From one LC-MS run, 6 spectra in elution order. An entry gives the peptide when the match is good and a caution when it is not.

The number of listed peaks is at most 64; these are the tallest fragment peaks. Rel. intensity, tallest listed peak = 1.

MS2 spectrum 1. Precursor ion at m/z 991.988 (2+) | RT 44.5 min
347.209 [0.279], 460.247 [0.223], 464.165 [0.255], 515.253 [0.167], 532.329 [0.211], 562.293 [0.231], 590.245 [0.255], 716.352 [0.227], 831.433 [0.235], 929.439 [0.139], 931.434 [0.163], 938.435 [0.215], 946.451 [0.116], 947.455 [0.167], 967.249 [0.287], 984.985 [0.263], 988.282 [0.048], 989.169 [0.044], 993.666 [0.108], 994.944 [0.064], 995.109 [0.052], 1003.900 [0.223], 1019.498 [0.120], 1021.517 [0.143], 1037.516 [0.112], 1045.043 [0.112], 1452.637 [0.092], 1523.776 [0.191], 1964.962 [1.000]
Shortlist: unidentified

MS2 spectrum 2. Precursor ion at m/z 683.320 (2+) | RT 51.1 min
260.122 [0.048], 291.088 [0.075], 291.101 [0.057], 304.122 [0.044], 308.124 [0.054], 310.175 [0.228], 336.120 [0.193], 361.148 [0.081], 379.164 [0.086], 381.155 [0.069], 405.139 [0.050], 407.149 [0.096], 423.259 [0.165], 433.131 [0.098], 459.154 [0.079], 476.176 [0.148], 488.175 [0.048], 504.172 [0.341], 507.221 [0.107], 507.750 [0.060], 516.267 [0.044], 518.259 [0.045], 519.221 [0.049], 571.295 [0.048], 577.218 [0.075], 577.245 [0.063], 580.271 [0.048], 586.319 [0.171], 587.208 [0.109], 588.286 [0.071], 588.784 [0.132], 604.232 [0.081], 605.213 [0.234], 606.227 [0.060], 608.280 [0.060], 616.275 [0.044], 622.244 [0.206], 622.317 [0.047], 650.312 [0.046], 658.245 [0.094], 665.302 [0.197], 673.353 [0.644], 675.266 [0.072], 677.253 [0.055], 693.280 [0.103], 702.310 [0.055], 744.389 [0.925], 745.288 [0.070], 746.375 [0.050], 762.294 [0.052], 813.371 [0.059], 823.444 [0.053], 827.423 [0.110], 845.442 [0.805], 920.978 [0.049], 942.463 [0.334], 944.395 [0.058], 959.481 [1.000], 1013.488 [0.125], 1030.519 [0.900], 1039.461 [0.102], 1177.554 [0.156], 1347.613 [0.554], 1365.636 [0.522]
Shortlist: no confident match

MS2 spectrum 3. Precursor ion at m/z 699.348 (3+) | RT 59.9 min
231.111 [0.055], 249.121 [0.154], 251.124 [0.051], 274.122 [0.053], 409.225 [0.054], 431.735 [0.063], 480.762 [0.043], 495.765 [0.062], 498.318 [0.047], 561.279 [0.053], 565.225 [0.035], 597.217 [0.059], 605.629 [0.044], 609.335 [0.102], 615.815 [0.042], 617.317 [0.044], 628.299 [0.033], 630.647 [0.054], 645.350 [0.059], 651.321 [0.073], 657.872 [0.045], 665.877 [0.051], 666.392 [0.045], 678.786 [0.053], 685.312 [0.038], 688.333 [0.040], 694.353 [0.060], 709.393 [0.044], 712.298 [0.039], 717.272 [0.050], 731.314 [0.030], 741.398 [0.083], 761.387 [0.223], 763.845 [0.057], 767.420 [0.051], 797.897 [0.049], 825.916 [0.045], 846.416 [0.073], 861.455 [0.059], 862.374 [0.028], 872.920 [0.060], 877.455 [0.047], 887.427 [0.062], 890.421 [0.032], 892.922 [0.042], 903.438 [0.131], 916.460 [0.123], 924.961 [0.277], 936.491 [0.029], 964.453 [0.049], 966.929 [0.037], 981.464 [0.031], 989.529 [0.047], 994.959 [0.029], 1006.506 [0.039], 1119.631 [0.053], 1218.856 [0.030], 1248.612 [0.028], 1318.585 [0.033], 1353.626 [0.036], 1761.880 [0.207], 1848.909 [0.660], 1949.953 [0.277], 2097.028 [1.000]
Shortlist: not identified

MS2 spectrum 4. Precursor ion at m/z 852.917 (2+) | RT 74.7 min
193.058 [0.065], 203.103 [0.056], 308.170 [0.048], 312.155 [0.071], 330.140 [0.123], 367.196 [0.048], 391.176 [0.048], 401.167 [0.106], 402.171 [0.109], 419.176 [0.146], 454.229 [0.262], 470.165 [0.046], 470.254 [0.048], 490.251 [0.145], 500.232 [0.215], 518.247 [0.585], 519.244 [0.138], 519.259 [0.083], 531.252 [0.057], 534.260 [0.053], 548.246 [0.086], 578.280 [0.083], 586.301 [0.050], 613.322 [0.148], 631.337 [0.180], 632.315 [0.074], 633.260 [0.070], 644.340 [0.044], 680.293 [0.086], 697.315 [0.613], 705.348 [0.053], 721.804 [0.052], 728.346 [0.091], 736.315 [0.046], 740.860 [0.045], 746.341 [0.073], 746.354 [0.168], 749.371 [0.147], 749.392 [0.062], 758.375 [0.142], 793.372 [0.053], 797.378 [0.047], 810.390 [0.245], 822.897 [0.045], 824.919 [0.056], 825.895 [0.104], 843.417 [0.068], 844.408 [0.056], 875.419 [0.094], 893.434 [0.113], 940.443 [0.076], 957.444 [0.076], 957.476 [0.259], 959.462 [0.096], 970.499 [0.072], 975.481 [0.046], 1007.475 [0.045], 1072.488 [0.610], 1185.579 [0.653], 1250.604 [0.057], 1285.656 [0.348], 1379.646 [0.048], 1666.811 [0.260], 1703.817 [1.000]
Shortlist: none found
Several fragments fit a peptide of similar m/z: TSTEVLDFLNEYGSK (2+), giving 419.18: b4, 454.23: y4, 518.25: b5, 697.32: y6, 746.35: b7, 1072.49: y9, 1185.58: y10

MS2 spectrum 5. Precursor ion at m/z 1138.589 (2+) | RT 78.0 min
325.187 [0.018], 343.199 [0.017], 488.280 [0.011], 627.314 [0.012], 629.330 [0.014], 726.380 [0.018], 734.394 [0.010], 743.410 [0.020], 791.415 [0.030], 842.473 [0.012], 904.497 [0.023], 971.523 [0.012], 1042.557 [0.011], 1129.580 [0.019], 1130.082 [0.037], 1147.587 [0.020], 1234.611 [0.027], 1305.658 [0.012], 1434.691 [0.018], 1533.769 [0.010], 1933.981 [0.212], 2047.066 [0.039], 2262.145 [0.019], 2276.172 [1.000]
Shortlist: none found

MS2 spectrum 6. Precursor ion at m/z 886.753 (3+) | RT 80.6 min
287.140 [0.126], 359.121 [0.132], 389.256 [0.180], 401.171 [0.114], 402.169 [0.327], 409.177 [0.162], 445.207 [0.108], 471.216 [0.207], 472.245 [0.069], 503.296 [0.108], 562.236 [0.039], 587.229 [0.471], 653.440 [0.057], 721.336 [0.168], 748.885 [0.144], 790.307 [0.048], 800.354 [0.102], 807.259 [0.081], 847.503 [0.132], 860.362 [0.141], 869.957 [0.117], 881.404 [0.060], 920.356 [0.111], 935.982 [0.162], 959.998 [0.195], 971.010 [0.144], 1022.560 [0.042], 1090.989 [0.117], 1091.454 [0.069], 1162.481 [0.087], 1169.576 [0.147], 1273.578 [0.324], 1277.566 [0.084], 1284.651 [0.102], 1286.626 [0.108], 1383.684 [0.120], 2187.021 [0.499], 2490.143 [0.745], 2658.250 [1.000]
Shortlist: unknown

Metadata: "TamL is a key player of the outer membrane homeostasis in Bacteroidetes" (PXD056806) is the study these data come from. The sample was sourced from Flavobacterium johnsoniae. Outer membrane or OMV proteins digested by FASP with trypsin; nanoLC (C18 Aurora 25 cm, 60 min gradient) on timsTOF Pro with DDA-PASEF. Conditions of this sample: medium: CYE medium. The peptides come from proteins digested with trypsin. MS used: timsTOF Pro.